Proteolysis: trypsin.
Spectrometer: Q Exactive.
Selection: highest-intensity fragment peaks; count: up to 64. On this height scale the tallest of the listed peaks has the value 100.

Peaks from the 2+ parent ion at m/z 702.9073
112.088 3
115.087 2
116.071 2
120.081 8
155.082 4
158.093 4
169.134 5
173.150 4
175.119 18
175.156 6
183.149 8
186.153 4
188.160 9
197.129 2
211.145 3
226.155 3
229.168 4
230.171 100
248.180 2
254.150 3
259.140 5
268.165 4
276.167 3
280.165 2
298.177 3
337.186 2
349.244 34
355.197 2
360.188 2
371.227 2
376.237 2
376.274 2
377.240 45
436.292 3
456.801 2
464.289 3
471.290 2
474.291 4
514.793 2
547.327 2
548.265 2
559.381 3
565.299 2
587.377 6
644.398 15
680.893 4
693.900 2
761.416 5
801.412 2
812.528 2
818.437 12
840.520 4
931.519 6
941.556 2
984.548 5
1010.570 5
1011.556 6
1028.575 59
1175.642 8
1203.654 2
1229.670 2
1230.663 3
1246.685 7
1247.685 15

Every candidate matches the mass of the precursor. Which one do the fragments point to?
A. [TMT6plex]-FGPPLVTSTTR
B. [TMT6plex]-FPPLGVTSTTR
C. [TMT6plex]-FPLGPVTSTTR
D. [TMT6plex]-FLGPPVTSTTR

Best fit: C
Matches among the b and y ions: 8 for A, 10 for B, 13 for C and 10 for D.

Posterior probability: 0.99
Fragment ions: 112.088 immonium R-17, 120.081 immonium F, 155.082 internal GP, 158.093 y1-17, 169.134 internal PV-28, 175.119 y1, 183.149 internal PL-28, 197.129 internal PV, 211.145 internal PL, 230.171 whole tag, 254.150 internal GPV, 259.140 y2-17, 268.165 internal PLG, 276.167 y2, 280.165 internal PVT-18, 298.177 internal PVT, 349.244 a1, 355.197 internal GPVT, 360.188 y3-17, 377.240 b1, 464.289 internal PLGPV, 474.291 b2, 514.793 y10^2, 548.265 y5-17, 559.381 a3, 565.299 y5, 587.377 b3, 644.398 b4, 693.900 parent-18^2, 761.416 y7, 801.412 y8-17, 812.528 a6, 818.437 y8, 840.520 b6, 931.519 y9, 1011.556 y10-17, 1028.575 y10